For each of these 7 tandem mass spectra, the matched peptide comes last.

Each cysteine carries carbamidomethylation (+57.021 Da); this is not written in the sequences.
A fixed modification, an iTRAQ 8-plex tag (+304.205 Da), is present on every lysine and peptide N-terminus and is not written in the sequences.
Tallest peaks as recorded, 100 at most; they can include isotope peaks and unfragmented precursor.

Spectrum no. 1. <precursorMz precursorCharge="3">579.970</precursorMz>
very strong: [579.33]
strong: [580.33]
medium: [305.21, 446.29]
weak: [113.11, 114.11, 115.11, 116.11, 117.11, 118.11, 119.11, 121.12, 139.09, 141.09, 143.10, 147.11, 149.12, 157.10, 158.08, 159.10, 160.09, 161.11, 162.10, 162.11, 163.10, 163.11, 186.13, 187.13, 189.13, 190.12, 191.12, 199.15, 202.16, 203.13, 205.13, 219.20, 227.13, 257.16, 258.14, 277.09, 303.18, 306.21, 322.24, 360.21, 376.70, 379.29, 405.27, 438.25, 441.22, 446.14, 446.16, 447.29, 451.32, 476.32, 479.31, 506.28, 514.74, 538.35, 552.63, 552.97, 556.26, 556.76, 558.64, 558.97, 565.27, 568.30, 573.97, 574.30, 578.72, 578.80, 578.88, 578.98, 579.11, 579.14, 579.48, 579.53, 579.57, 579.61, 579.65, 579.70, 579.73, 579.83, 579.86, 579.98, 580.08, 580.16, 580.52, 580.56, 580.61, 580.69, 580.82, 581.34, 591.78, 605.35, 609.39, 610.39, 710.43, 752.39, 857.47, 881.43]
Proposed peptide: SNVM(ox)EM(ox)TASK
Reliability: high
Next best: none
Ion assignments: 305.21: cleaved tag | 538.35: y_2 | 573.97: prec-H2O+++ | 558.64: prec-CH4SO+++ | 609.39: y_3 | 605.35: b_3 | 710.43: y_4 | 574.30: prec-H2O+++ isotope | 752.39: b_4 | 117.11: tag reporter | 306.21: cleaved tag isotope | 558.97: prec-CH4SO+++ isotope | 119.11: tag reporter | 451.32: y_1 | 881.43: b_5 | 118.11: tag reporter | 114.11: tag reporter | 121.12: tag reporter | 113.11: tag reporter | 115.11: tag reporter | 506.28: b_2 | 116.11: tag reporter | 857.47: y_5 | 610.39: y_3 isotope

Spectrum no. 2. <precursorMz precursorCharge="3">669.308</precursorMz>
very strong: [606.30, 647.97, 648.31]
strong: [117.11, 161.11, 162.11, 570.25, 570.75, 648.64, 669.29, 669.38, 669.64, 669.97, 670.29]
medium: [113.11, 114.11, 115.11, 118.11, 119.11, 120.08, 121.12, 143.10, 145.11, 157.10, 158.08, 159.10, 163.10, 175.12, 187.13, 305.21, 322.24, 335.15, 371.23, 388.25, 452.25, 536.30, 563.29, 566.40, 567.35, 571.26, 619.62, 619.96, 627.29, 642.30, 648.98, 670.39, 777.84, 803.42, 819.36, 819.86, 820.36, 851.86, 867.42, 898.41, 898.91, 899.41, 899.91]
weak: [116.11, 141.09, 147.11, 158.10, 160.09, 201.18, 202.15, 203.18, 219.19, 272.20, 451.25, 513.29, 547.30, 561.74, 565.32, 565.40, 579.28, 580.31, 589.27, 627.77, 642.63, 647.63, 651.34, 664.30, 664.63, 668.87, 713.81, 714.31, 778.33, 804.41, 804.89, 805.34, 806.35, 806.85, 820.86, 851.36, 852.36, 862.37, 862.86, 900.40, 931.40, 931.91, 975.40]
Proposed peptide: M(ox)QATDFGNSRNECR
Reliability: very high
Next best: none
Ion assignments: 647.97: prec-CH4SO+++ | 648.31: prec-CH4SO+++ isotope | 648.64: prec-CH4SO+++ 2nd isotope | 570.25: y_9++ | 117.11: tag reporter | 570.75: y_9++ isotope | 118.11: tag reporter | 648.98: prec-CH4SO+++ 3rd isotope | 115.11: tag reporter | 335.15: y_2 | 119.11: tag reporter | 452.25: b_1 | 113.11: tag reporter | 114.11: tag reporter | 571.26: y_9++ 2nd isotope | 777.84: y_13++ | 803.42: b_5-CH4SO | 175.12: y_1 | 121.12: tag reporter | 867.42: b_5 | 778.33: y_13++ isotope | 713.81: y_12++ | 804.41: b_5-CH4SO isotope | 975.40: y_8-NH3 | 651.34: b_3 | 116.11: tag reporter | 714.31: y_12++ isotope | 627.77: y_10++ | 561.74: y_9-NH3++ | 580.31: b_2

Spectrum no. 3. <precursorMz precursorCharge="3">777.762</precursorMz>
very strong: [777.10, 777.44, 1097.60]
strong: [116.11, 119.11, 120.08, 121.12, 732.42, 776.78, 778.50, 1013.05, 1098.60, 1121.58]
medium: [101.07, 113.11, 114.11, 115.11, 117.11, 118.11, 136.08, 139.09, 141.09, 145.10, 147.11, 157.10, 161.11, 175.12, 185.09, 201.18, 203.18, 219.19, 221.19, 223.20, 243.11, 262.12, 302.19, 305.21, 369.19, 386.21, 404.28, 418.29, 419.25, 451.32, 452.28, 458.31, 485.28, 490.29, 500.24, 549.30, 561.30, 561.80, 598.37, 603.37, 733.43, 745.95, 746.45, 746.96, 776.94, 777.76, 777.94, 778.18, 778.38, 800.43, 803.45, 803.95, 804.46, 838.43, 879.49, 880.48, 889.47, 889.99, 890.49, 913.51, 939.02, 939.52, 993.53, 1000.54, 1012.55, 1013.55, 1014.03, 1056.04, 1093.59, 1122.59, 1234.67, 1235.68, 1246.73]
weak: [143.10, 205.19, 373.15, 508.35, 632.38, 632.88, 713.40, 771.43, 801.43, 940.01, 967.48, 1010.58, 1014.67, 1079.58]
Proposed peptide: NAIEFNQIPSISDIVPGGR
Reliability: very high
Next best: none
Ion assignments: 1097.60: y_11 | 1098.60: y_11 isotope | 732.42: b_4 | 121.12: tag reporter | 119.11: tag reporter | 116.11: tag reporter | 1121.58: b_7 | 113.11: tag reporter | 603.37: b_3 | 117.11: tag reporter | 800.43: y_8 | 386.21: y_4 | 777.76: prec+++ | 114.11: tag reporter | 175.12: y_1 | 115.11: tag reporter | 1234.67: b_8 | 879.49: b_5 | 490.29: b_2 | 993.53: b_6 | 598.37: y_6 | 118.11: tag reporter | 1122.59: b_7 isotope | 485.28: y_5 | 419.25: b_1 | 1000.54: y_10 | 549.30: y_11++ | 913.51: y_9 | 1235.68: b_8 isotope | 262.12: FN internal | 185.09: PS internal | 243.11: NQ internal | 157.10: PS-CO internal | 733.43: b_4 isotope | 101.07: Imm-Q | 369.19: y_4-NH3 | 1093.59: a_7 | 713.40: y_7 | 801.43: y_8 isotope | 1079.58: y_11-H2O

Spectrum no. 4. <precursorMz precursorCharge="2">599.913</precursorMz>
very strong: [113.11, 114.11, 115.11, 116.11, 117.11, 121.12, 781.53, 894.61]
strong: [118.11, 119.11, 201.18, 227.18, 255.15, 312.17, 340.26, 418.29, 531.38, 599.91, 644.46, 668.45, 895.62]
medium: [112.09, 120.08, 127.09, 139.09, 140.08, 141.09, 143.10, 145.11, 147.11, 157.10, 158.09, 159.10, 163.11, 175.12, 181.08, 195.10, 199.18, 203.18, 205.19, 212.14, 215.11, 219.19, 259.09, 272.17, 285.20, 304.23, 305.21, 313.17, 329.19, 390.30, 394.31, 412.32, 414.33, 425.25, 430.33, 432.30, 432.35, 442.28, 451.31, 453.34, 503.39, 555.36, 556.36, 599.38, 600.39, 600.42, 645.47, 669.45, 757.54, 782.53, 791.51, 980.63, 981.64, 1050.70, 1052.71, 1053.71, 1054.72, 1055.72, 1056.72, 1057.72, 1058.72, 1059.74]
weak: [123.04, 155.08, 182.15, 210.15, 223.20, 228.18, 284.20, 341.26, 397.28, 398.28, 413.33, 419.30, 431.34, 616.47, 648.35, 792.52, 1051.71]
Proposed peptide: ILLLLGPR
Reliability: very high
Next best: none
Ion assignments: 116.11: tag reporter | 114.11: tag reporter | 113.11: tag reporter | 121.12: tag reporter | 117.11: tag reporter | 781.53: y_7 | 115.11: tag reporter | 119.11: tag reporter | 118.11: tag reporter | 312.17: y_3-NH3 | 418.29: b_1 | 255.15: y_2-NH3 | 227.18: LL internal | 644.46: b_3 | 668.45: y_6 | 531.38: b_2 | 340.26: LLL internal | 599.91: prec++ | 782.53: y_7 isotope | 442.28: y_4 | 329.19: y_3 | 555.36: y_5 | 425.25: y_4-NH3 | 175.12: y_1 | 757.54: b_4 | 305.21: cleaved tag | 199.18: LL-CO internal | 669.45: y_6 isotope | 453.34: LLLL internal | 390.30: a_1 | 158.09: y_1-NH3 | 272.17: y_2 | 645.47: b_3 isotope | 313.17: y_3-NH3 isotope | 127.09: GP-CO internal | 556.36: y_5 isotope | 112.09: Imm-R-NH3 | 503.39: a_2 | 341.26: LLL internal isotope | 155.08: GP internal | 397.28: LLLG internal | 419.30: b_1 isotope | 284.20: LLG internal | 228.18: LL internal isotope | 616.47: a_3

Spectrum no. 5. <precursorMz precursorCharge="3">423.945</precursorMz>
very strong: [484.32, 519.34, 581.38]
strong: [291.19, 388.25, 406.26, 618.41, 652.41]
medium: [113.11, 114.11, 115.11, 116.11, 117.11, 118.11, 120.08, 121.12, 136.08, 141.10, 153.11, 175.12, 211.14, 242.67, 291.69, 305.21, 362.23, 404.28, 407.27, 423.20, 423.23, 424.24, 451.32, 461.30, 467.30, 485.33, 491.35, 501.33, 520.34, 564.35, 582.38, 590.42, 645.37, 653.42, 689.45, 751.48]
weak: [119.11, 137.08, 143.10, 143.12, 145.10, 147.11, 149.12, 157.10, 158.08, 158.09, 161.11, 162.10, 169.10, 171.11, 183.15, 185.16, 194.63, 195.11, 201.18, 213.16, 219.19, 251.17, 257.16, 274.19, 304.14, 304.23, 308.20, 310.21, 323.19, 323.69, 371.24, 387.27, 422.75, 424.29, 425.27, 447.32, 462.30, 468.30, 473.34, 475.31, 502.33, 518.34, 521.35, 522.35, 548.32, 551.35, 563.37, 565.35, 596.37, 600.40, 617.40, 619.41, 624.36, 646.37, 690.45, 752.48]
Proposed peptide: TLVAPPLVR
Reliability: very high
Next best: none
Ion assignments: 581.38: y_5 | 519.34: b_2 | 484.32: y_4 | 291.19: y_5++ | 652.41: y_6 | 406.26: b_1 | 618.41: b_3 | 582.38: y_5 isotope | 501.33: b_2-H2O | 175.12: y_1 | 751.48: y_7 | 491.35: a_2 | 485.33: y_4 isotope | 564.35: y_5-NH3 | 689.45: b_4 | 141.10: AP-CO internal | 653.42: y_6 isotope | 121.12: tag reporter | 520.34: b_2 isotope | 242.67: y_4++ | 116.11: tag reporter | 291.69: y_5++ isotope | 114.11: tag reporter | 590.42: a_3 | 407.27: PPLV internal | 113.11: tag reporter | 117.11: tag reporter | 118.11: tag reporter | 467.30: y_4-NH3 | 211.14: PL internal | 115.11: tag reporter | 119.11: tag reporter | 387.27: y_3 | 169.10: AP internal | 183.15: PL-CO internal | 619.41: b_3 isotope | 257.16: y_2-NH3 | 521.35: b_2 2nd isotope | 274.19: y_2 | 308.20: PPL internal | 185.16: LV-CO internal | 752.48: y_7 isotope | 310.21: PLV internal | 143.12: VA-CO internal | 502.33: b_2-H2O isotope | 565.35: y_5-NH3 isotope | 171.11: VA internal | 690.45: b_4 isotope | 213.16: LV internal | 522.35: b_2 3rd isotope | 600.40: b_3-H2O | 195.11: PP internal | 468.30: y_4-NH3 isotope | 158.09: y_1-NH3

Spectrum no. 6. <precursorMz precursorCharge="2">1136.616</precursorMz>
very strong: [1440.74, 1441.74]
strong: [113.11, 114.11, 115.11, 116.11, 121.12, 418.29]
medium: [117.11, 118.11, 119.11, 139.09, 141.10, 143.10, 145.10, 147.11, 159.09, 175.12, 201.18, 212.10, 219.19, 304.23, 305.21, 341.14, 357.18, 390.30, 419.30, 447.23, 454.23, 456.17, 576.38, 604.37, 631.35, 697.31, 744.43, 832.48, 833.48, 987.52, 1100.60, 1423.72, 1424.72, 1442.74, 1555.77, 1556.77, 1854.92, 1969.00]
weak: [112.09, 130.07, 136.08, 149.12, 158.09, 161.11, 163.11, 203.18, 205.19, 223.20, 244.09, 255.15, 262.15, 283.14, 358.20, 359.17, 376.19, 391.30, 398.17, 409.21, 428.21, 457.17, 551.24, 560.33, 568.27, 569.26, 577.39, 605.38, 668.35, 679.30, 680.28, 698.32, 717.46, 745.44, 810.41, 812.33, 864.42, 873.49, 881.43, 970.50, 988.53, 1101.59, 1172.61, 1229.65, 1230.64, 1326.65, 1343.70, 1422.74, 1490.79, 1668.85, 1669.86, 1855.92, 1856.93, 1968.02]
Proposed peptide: IWLDPNEINEIALANSR
Reliability: very high
Next best: none
Ion assignments: 1440.74: y_13 | 1441.74: y_13 isotope | 418.29: b_1 | 121.12: tag reporter | 116.11: tag reporter | 114.11: tag reporter | 113.11: tag reporter | 115.11: tag reporter | 117.11: tag reporter | 118.11: tag reporter | 305.21: cleaved tag | 119.11: tag reporter | 832.48: b_4 | 1442.74: y_13 2nd isotope | 390.30: a_1 | 341.14: PNE internal | 744.43: y_7 | 604.37: b_2 | 1423.72: y_13-NH3 | 175.12: y_1 | 576.38: a_2 | 1100.60: y_10 | 631.35: y_6 | 1555.77: y_14 | 697.31: PNEINE internal | 419.30: b_1 isotope | 357.18: NEI internal | 447.23: y_4 | 456.17: DPNE internal | 987.52: y_9 | 454.23: PNEI internal | 1854.92: y_16 | 212.10: PN internal | 1556.77: y_14 isotope | 1424.72: y_13-NH3 isotope | 159.09: Imm-W | 833.48: b_4 isotope | 244.09: NE internal | 359.17: y_3-NH3 | 428.21: NEIA internal | 1855.92: y_16 isotope | 717.46: b_3 | 1229.65: y_11 | 605.38: b_2 isotope | 1422.74: y_13-H2O | 873.49: y_8 | 745.44: y_7 isotope | 970.50: y_9-NH3 | 698.32: PNEINE internal isotope | 568.27: PNEIN internal | 1856.93: y_16 2nd isotope | 1343.70: y_12 | 1326.65: y_12-NH3 | 376.19: y_3 | 262.15: y_2 | 988.53: y_9 isotope | 1668.85: y_15 | 1172.61: b_7 | 1669.86: y_15 isotope | 158.09: y_1-NH3 | 112.09: Imm-R-NH3 | 391.30: a_1 isotope | 457.17: DPNE internal isotope

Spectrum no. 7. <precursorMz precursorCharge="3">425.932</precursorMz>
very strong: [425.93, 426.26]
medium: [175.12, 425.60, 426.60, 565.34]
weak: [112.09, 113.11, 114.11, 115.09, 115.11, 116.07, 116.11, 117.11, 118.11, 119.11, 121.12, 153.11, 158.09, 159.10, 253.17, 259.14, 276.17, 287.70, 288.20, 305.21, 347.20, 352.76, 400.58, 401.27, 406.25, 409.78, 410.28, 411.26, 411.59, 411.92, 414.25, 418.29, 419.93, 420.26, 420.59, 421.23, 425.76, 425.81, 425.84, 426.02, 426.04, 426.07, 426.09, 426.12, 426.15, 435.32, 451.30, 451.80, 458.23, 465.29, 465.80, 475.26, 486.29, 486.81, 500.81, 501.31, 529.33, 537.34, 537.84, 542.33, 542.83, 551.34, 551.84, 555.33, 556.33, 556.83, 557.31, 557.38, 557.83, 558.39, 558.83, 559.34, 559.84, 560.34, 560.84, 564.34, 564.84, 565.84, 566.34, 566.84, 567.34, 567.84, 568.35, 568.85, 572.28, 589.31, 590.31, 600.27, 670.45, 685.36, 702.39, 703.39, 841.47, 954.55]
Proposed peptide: LRLNQATR
Reliability: very high
Next best: none
Ion assignments: 425.93: prec+++ | 175.12: y_1 | 465.29: b_5++ | 500.81: b_6++ | 119.11: tag reporter | 121.12: tag reporter | 589.31: y_5 | 557.38: b_2-NH3 | 702.39: y_6 | 117.11: tag reporter | 118.11: tag reporter | 475.26: y_4 | 465.80: b_5++ isotope | 418.29: b_1 | 347.20: y_3 | 420.26: prec-NH3+++ | 112.09: Imm-R-NH3 | 113.11: tag reporter | 287.70: b_2++ | 116.11: tag reporter | 419.93: prec-H2O+++ | 401.27: b_4++ | 114.11: tag reporter | 115.11: tag reporter | 501.31: b_6++ isotope | 572.28: y_5-NH3 | 551.34: b_7++ | 158.09: y_1-NH3 | 590.31: y_5 isotope | 276.17: y_2 | 551.84: b_7++ isotope | 542.33: b_7-H2O++ | 841.47: y_7-NH3 | 670.45: b_3-NH3 | 703.39: y_6 isotope | 420.59: prec-NH3+++ isotope | 259.14: y_2-NH3 | 458.23: y_4-NH3 | 421.23: y_7-NH3++ | 685.36: y_6-NH3 | 542.83: b_7-H2O++ isotope | 288.20: b_2++ isotope

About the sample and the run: Material from Phaeodactylum tricornutum was analysed. Peptides were generated by digestion with trypsin. Spectra from LTQ Orbitrap Velos.